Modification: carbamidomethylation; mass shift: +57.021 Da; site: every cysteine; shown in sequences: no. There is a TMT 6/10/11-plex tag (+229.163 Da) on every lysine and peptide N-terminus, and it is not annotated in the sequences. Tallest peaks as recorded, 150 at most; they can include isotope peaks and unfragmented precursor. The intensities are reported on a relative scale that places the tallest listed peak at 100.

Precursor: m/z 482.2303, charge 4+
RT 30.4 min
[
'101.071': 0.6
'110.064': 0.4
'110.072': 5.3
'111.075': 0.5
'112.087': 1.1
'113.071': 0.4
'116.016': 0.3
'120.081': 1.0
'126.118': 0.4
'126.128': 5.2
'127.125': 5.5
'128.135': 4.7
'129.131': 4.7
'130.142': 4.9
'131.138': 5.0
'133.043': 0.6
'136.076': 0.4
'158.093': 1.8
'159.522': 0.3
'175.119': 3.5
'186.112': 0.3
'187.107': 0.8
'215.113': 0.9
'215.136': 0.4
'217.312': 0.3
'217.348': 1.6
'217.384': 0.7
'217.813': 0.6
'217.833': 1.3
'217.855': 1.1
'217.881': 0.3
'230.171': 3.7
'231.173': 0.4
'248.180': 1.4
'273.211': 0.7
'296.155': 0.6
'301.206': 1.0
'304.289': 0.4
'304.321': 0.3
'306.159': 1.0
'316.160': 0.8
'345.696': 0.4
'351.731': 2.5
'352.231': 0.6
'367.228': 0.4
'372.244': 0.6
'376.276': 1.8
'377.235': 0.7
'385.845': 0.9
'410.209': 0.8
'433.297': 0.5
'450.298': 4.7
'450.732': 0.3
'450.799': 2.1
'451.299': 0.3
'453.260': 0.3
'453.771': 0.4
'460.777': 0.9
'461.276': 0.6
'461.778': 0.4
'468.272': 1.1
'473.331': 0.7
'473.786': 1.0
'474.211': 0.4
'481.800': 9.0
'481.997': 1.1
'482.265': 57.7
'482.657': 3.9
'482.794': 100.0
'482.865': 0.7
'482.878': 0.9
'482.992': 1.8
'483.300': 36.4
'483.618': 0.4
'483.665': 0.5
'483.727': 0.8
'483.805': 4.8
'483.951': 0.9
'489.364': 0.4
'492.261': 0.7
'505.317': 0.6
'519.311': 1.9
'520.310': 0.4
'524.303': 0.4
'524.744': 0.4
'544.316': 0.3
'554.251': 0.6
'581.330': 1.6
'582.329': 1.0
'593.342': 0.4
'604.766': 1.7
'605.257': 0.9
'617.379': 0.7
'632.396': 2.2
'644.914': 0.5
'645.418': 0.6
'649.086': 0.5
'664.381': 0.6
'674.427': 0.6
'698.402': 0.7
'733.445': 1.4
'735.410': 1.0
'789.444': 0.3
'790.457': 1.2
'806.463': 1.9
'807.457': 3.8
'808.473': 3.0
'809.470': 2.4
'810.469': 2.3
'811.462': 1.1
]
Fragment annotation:
* 127.125 = reporter ion
* 110.072 = imm. H
* 126.128 = reporter ion
* 131.138 = reporter ion
* 130.142 = reporter ion
* 129.131 = reporter ion
* 128.135 = reporter ion
* 230.171 = tag ion
* 175.119 = y(1)
* 158.093 = y(1)-17
* 604.766 = y(9)^2
* 581.330 = b(3)
* 112.087 = imm. R-17
* 582.329 = b(3)+i
* 120.081 = imm. F
* 306.159 = y(2)
* 410.209 = y(6)^2
* 377.235 = b(1)
* 133.043 = imm. C(cam)
* 554.251 = b(7)^2
* 296.155 = y(4)^2
* 111.075 = imm. H+i
* 126.118 = reporter ion
* 231.173 = tag ion+i
* 524.744 = y(8)^2
* 524.303 = b(2)
First choice: FFGHCNDLDREMR
Reliability: 99%
Modified residues: only the fixed ones; Calculated monoisotopic mass: 1924.8875 Da; Precursor error: +2.4 ppm; Backbone bonds with an ion: 9 of 12; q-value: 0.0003; Neutral mass: 1924.892 Da; Order not fixed by the main ion series: N6-D7, L8-D9, R10-E11

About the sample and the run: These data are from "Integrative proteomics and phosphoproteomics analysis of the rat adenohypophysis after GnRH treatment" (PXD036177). The biological material was derived from Rattus norvegicus. Sample details: material: adenohypophysis; multiplexed conditions: negative control and GnRH (gonadorelin) treated. Protein digestion was performed with trypsin. How were the spectra acquired? On Q Exactive HF, using HCD.